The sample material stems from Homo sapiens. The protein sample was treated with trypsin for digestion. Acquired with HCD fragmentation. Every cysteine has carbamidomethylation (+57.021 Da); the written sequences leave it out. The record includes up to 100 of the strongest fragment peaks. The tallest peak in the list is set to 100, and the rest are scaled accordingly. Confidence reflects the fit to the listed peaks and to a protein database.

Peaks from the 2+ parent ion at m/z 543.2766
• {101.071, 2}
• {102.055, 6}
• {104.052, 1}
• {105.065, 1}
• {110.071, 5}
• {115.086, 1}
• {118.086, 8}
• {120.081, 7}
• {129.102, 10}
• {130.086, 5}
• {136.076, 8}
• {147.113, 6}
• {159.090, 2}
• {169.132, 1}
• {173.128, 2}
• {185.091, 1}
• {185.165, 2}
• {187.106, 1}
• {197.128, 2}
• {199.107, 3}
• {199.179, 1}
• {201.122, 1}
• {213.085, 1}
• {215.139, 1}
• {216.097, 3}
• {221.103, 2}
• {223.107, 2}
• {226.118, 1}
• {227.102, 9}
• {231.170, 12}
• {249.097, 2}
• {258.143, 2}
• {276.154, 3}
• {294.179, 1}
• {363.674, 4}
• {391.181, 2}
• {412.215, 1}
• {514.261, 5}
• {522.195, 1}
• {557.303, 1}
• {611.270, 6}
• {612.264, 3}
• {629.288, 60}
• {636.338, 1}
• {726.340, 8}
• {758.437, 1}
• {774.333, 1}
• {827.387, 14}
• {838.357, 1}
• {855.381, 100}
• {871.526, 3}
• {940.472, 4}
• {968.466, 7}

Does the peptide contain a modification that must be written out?
Modifications to report: none.

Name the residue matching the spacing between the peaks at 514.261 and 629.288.
A difference of 115.027 is observed; it matches aspartate (D), residue mass 115.027.

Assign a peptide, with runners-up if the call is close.
RDIEDPEIV [high, 99%]

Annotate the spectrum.
118.09 → y1 +V
231.17 → y2 +I
514.26 → b4
629.29 → b5 +D
726.34 → b6 +P
363.67 → b6²⁺
855.38 → b7 +E
968.47 → b8 +I
612.26 → b5-NH3
838.36 → b7-NH3
827.39 → a7
940.47 → a8
185.09 → internal-DP-CO
199.11 → internal-PE-CO
213.09 → internal-DP
227.10 → internal-PE
102.06 → Imm-E

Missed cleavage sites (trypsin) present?
The peptide has 1, after R1.